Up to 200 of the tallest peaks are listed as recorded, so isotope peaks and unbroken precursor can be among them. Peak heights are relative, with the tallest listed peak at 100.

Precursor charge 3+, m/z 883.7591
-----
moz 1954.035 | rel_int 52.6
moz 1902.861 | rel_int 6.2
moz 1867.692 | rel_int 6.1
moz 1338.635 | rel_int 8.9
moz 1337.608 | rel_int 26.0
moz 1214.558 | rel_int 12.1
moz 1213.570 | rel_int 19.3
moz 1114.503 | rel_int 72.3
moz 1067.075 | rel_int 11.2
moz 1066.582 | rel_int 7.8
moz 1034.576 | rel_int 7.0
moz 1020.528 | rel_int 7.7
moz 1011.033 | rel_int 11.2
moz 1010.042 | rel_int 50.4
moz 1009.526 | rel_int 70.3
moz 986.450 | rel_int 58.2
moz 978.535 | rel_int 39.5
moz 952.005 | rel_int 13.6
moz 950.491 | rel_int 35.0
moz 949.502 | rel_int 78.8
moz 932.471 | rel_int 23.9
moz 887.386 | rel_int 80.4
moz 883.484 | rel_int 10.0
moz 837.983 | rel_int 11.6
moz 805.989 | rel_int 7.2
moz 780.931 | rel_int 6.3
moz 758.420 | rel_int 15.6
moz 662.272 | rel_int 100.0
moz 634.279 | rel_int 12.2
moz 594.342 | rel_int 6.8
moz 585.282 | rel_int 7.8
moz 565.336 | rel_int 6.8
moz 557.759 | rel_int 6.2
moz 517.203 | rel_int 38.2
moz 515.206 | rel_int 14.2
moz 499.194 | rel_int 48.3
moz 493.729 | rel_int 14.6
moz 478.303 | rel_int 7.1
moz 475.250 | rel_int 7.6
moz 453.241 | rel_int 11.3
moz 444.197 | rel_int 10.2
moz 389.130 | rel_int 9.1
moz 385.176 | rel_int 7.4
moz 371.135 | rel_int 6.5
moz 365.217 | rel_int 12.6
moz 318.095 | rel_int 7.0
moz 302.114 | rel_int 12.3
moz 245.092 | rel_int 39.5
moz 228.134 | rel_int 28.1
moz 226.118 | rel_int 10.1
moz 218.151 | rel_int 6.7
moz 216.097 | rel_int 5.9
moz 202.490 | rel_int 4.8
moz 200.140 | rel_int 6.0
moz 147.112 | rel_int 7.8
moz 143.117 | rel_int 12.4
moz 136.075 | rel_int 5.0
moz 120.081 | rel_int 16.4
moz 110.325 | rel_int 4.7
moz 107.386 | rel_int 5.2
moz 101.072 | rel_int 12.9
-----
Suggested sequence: (+42.01)-MFHGFPQVQVVSDDAPTGESIFAK [almost certain]
Modified residues: acetylation on the N-terminus | Error: -1.0 ppm | Bonds covered: 14 of 23 | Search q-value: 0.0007 | From protein: Uncharacterized protein (Tb08.29O4.300, Q57VN5) | Measured neutral mass: 2648.255 Da | Order not shown by the fragments: M1-G4, P6-Q7, S12-D14, P16-E19
Peak identities:
662.272 b5
887.386 b7
949.502 y9
1114.503 b9
986.450 b8
228.134 int(QV)
1337.608 y13
932.471 y9-NH3
1213.570 b10
120.081 Imm-F
493.729 b8(2+)
515.206 b4
101.072 Imm-Q
365.217 y3
634.279 a5
453.241 int(PQVQ)
444.197 b7(2+)
226.118 int(PQ)
389.130 int(SDDA)
585.282 int(PTGESI)
147.112 y1
1020.528 y10
475.250 y9(2+)
478.303 y4
318.095 int(SDD)
565.336 y5
218.151 y2
557.759 b9(2+)
200.140 y2-H2O

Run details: The specimen is from Trypanosoma brucei. Experimental condition: material: cells; time: bloodstream form. The proteins were cleaved with trypsin. Spectra were acquired on Q Exactive. Where isotope peaks gave a fragment's charge, it was converted to its singly charged m/z.